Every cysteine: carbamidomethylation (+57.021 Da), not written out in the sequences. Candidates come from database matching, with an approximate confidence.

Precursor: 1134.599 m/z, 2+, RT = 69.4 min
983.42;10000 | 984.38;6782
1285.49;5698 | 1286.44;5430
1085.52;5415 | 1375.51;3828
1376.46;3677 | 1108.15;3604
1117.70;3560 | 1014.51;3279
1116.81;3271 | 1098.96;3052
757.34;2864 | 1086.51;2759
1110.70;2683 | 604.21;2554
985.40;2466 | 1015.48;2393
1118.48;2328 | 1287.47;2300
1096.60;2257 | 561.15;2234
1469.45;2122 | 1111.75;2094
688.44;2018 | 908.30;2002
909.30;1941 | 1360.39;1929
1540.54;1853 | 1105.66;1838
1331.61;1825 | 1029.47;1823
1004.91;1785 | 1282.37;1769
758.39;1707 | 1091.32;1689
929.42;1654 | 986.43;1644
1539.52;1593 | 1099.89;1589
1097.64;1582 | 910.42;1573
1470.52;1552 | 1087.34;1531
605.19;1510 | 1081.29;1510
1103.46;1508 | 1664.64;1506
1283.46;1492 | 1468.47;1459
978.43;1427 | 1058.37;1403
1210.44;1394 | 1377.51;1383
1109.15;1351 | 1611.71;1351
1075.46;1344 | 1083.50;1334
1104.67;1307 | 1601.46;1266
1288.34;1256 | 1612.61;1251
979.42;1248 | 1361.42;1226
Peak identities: 561.15 = y5+, 757.34 = y7+ +PV, 983.42 = y9+ +PE, 1096.60 = y10+ +L, 1210.44 = y11+ +N, 1014.51 = y18++, 929.42 = b8+, 1058.37 = b9+ +E, 1285.49 = b11+ +NL, 758.39 = y7+ iso1, 984.38 = y9+ iso1, 1097.64 = y10+ iso1, 1286.44 = b11+ iso1
Proposed peptide: IQVVERGFENLPEPVDVTAR (60%)

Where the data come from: The protease here was trypsin. Tandem mass spectra were obtained by CID. The fragment scans are low resolution (about ±0.5 m/z).